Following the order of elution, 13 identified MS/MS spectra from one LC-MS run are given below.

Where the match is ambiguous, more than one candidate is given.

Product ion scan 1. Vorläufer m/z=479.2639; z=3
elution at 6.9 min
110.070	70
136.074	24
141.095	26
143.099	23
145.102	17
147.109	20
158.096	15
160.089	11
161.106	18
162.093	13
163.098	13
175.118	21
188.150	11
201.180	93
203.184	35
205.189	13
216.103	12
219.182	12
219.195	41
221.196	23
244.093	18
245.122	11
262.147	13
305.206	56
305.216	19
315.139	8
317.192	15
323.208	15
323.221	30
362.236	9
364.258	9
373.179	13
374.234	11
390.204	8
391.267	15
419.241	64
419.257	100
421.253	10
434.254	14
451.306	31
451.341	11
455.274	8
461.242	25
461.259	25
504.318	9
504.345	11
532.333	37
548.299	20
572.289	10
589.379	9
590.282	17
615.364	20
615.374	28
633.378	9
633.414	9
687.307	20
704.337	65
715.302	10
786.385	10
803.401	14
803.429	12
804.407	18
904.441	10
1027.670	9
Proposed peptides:
#1 (itraq8)-NITVNEAQSR: almost certain
What each peak is: 419.257 is b1, 704.337 is y6, 532.333 is b2, 615.374 is b3-H2O, 461.242 is y4, 175.118 is y1, 687.307 is y6-NH3, 590.282 is y5, 391.267 is a1, 803.401 is y7, 373.179 is y3-NH3, 262.147 is y2, 504.345 is a2, 245.122 is y2-NH3, 904.441 is y8, 572.289 is y5-H2O, 786.385 is y7-NH3, 633.378 is b3, 390.204 is y3

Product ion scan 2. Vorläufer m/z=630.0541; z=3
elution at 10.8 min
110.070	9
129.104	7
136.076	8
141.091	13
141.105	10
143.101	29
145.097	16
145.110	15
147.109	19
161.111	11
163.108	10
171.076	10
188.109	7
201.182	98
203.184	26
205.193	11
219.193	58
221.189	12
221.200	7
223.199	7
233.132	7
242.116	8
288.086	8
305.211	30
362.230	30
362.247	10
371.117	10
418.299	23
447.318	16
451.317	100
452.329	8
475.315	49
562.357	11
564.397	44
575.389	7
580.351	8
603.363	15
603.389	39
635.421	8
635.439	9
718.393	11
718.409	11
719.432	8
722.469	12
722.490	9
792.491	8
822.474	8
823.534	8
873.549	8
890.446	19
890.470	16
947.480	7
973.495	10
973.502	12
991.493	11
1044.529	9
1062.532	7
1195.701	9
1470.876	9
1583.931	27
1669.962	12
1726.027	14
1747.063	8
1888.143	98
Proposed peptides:
#1 (itraq8)-LSK(itraq8)EEIEK(itraq8): highly likely
What each peak is: 451.317 is y1, 1888.143 is p, 305.211 is intact tag, 418.299 is b1, 562.357 is y2-H2O, 1195.701 is b5, 1470.876 is y7, 822.474 is y4, 580.351 is y2, 719.432 is b7++

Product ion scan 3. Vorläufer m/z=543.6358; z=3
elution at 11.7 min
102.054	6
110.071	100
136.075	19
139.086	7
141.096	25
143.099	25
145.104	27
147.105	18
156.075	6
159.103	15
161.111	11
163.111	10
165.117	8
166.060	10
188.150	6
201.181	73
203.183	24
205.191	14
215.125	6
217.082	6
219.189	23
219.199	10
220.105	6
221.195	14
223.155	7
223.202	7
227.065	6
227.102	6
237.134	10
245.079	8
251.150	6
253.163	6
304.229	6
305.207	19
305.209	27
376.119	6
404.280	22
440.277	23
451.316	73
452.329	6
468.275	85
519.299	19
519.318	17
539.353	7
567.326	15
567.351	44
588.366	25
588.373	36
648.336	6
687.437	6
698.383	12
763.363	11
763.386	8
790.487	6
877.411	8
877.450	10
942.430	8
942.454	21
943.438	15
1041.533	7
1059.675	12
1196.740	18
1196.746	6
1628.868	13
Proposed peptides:
#1 (itraq8)-YVMEDVHK(itraq8): almost certain
What each peak is: 110.071 is imm(H), 468.275 is b1, 451.316 is y1, 567.351 is b2, 588.373 is y2, 440.277 is a1, 942.454 is b5, 136.075 is imm(Y), 698.383 is b3, 539.353 is a2, 1041.533 is b6, 687.437 is y3, 376.119 is internal-MED, 102.054 is imm(E)

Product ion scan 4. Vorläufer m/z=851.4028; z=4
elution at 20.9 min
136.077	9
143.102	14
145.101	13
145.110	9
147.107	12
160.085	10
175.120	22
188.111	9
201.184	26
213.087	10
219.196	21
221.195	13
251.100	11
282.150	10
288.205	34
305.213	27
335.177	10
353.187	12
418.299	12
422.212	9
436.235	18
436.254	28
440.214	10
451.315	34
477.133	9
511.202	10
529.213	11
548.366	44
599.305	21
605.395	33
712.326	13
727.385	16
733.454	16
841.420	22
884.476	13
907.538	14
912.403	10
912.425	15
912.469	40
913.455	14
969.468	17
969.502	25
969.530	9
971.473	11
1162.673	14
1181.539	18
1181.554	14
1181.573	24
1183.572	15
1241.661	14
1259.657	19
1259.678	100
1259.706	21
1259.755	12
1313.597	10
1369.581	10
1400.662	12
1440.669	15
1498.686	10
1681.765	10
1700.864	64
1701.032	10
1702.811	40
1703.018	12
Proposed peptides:
#1 (itraq8)-MYQGGAGPDMGAGAMDDDVPPSASSGAGPK(itraq8): highly likely
What each peak is: 1259.678 is y11, 548.366 is y2, 912.469 is b6, 451.315 is y1, 605.395 is y3, 436.254 is b1, 305.213 is intact tag, 841.420 is b5, 599.305 is b2, 969.468 is b7, 733.454 is y5, 727.385 is b3, 1440.669 is b12, 1241.661 is y11-H2O, 1181.554 is b9, 440.214 is internal-PPSAS, 1681.765 is b15-H2O, 136.077 is imm(Y)

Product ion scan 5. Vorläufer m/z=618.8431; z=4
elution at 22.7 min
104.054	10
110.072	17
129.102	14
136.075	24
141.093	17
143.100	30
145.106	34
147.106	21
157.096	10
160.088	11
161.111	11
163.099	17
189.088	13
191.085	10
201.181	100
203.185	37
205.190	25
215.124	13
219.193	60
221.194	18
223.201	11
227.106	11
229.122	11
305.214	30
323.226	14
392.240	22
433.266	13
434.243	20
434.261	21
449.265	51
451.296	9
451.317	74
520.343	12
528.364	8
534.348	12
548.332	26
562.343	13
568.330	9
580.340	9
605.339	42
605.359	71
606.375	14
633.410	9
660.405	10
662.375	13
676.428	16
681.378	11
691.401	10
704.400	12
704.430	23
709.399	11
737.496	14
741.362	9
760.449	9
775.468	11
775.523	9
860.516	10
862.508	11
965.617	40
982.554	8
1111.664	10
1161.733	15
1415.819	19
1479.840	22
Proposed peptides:
#1 (itraq8)-SGVGVASMGVMRPELVM(ox)K(itraq8): highly likely
#2 (itraq8)-SGVGVASMGVM(ox)RPELVMK(itraq8): less likely
The fragments leave the site open.
What each peak is (top candidate): 451.317 is y1, 605.359 is b4, 449.265 is b2, 305.214 is intact tag, 548.332 is b3, 704.430 is b5, 1479.840 is y10, 392.240 is b1, 676.428 is a5, 662.375 is y8++, 520.343 is a3, 775.468 is b6, 862.508 is b7, 104.054 is imm(M)

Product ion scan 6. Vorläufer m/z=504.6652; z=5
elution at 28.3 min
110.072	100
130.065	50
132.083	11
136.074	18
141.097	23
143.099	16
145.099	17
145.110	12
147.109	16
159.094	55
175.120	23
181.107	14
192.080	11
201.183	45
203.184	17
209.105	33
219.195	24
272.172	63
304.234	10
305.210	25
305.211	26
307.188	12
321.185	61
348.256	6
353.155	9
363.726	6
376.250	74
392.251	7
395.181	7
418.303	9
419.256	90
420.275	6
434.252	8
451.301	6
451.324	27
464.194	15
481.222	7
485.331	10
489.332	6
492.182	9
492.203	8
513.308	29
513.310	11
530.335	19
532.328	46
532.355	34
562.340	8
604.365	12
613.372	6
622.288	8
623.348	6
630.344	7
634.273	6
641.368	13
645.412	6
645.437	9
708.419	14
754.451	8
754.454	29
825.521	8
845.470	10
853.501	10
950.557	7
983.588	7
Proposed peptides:
#1 (itraq8)-AHQLVMDGFNWAHEQK(itraq8): highly likely
What each peak is: 110.072 is imm(H), 376.250 is b1, 321.185 is b3++, 159.094 is imm(W), 513.308 is b2, 451.324 is y1, 305.211 is intact tag, 708.419 is y3, 641.368 is b3, 845.470 is y4, 754.451 is b4, 395.181 is internal-WAH, 348.256 is a1, 623.348 is b3-H2O, 613.372 is a3

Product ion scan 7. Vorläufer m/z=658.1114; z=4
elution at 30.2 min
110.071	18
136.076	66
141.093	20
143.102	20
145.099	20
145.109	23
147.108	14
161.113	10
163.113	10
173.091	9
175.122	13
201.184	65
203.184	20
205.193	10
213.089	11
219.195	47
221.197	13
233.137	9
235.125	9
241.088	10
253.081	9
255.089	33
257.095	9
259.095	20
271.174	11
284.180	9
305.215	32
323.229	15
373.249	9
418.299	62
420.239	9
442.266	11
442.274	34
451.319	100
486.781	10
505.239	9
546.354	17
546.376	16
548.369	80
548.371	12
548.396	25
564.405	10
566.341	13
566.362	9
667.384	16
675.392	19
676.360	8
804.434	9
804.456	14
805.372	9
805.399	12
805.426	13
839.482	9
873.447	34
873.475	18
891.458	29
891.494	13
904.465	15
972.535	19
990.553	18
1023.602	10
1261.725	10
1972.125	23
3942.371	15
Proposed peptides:
#1 (itraq8)-LQEESVLTATEEGVYQPK(itraq8): almost certain
What each peak is: 451.319 is y1, 136.076 is imm(Y), 418.299 is b1, 305.215 is intact tag, 891.458 is b5, 675.392 is b3, 972.535 is b6-H2O, 873.475 is b5-H2O, 990.553 is b6, 546.354 is b2, 548.371 is y2, 804.434 is b4, 839.482 is y4

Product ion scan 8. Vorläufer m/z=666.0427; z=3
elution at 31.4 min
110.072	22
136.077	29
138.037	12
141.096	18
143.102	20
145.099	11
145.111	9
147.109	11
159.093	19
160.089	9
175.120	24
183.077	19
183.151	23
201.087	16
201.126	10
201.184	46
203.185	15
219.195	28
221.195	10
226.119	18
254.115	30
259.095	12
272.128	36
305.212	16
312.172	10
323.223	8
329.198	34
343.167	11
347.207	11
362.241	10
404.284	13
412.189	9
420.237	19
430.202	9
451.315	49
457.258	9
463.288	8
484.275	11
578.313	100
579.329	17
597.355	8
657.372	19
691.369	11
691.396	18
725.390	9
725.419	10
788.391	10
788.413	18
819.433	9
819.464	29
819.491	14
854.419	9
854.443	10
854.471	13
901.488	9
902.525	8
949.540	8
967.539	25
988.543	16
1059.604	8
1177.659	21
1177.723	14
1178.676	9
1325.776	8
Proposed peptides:
#1 (itraq8)-GTDLQPILEQLHATR: almost certain
What each peak is: 578.313 is b3, 329.198 is y3-H2O, 819.464 is b5, 967.539 is y8, 175.120 is y1, 110.072 is imm(H), 1177.659 is y10, 691.396 is b4, 579.329 is y5-H2O, 347.207 is y3, 484.275 is y8++, 362.241 is b1, 725.419 is y6, 854.443 is y7, 902.525 is b14-H2O++, 597.355 is y5, 949.540 is y8-H2O, 463.288 is b2

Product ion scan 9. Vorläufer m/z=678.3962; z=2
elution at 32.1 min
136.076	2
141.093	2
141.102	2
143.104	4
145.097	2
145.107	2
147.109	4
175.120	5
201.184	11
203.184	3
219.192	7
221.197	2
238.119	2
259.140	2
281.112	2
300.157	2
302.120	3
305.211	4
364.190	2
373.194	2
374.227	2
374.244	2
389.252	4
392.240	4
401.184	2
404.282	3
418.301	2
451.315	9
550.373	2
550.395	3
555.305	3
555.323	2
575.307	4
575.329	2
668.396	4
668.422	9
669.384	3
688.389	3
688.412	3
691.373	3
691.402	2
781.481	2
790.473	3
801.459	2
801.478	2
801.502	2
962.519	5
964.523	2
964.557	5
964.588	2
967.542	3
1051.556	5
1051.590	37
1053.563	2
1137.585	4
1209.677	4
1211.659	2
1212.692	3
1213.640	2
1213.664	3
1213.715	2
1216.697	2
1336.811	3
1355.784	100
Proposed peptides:
#1 (itraq8)-SYILGELTR: highly likely
What each peak is: 1355.784 is p, 175.120 is y1, 964.557 is y8, 305.211 is intact tag, 575.307 is y5, 389.252 is y3, 392.240 is b1, 668.396 is b3, 555.305 is b2, 669.384 is p-H2O++, 688.389 is y6, 967.542 is b6, 801.478 is y7, 259.140 is y2-NH3, 781.481 is b4, 136.076 is imm(Y)

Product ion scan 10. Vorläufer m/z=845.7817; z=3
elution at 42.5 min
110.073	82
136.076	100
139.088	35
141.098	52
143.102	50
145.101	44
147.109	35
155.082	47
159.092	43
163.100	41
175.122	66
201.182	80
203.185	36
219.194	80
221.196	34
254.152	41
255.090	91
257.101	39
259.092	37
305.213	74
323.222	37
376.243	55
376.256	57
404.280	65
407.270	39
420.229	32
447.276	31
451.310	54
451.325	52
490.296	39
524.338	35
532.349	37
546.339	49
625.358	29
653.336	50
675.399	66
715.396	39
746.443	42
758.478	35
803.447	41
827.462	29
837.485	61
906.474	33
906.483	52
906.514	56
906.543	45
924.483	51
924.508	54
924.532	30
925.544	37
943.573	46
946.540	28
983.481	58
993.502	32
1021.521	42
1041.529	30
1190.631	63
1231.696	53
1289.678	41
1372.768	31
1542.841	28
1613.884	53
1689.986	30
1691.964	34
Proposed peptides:
#1 (itraq8)-AAVEASC(cam)PGVVSC(cam)ADILALATR: highly likely
What each peak is: 305.213 is intact tag, 175.122 is y1, 675.399 is b4, 1190.631 is y11, 376.256 is b1, 943.573 is y9, 746.443 is b5, 1289.678 is y12, 925.544 is y9-H2O, 993.502 is b7, 1542.841 is y15

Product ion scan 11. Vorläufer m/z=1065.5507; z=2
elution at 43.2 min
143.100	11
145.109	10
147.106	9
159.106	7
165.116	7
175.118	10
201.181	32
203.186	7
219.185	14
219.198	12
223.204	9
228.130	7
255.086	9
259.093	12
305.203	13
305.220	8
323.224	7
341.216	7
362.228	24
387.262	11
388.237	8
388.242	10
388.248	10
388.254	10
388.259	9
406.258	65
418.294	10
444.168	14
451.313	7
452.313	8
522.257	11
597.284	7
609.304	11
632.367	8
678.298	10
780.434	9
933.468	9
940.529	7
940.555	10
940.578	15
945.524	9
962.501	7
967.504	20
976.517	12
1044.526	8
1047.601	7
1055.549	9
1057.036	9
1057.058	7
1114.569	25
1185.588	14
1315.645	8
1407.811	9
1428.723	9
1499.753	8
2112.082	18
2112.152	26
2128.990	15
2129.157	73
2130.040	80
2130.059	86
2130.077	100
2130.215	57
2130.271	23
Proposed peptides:
#1 (itraq8)-TPEAIEAFNMLSPSYR: highly likely
What each peak is: 406.258 is b1, 1185.588 is y10, 522.257 is y4, 609.304 is y5, 175.118 is y1, 1057.036 is p-NH3++, 945.524 is b6, 632.367 is b3

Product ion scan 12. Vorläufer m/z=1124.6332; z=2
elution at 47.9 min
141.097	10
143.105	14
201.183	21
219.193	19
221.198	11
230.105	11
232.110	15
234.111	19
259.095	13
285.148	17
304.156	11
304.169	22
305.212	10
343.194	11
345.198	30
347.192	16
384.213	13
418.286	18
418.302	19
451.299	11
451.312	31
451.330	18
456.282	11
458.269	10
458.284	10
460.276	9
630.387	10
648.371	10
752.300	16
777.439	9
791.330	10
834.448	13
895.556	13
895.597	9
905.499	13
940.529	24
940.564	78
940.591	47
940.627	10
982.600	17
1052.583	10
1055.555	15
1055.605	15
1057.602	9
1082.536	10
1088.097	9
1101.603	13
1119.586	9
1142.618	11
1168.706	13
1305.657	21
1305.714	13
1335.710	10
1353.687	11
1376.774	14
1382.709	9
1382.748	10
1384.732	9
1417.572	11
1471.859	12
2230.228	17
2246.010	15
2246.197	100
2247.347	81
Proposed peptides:
#1 (itraq8)-ITEEGATLFSPFSLK(itraq8): highly likely
What each peak is: 418.302 is b1, 451.330 is y1, 982.600 is y6, 905.499 is b6, 895.556 is y5, 1101.603 is b8-H2O, 834.448 is b5, 1471.859 is y11, 1335.710 is b10-H2O, 630.387 is b3-H2O, 777.439 is b4

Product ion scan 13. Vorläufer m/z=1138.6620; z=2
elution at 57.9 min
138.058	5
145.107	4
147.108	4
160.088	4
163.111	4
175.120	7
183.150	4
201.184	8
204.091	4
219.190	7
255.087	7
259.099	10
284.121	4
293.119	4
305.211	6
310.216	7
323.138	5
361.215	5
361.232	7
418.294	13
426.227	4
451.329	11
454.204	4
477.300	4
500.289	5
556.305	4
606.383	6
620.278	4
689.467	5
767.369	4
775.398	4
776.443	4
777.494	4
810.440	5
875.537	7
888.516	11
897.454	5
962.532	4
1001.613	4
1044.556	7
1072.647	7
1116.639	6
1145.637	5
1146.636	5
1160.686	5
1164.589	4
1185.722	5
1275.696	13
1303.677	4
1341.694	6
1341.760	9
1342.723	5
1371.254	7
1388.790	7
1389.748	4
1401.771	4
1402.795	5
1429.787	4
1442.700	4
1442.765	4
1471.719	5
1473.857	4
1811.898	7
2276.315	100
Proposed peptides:
#1 (itraq8)-LSTGIVVADIDLSLVDSVR: highly likely
What each peak is: 2276.315 is p, 418.294 is b1, 888.516 is y8, 1388.790 is b11, 175.120 is y1, 875.537 is b6, 1116.639 is y10, 305.211 is intact tag, 606.383 is b3, 361.215 is y3, 1160.686 is b9, 1401.771 is y13

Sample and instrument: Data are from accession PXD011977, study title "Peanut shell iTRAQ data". Sample origin: Arachis hypogaea. The sample: run type: fraction series; material: shell; extract: high-pH reversed-phase peptide fraction; itraq channels: mixed treatment conditions. Proteins were subjected to digestion with trypsin. Instrument used: TripleTOF 5600.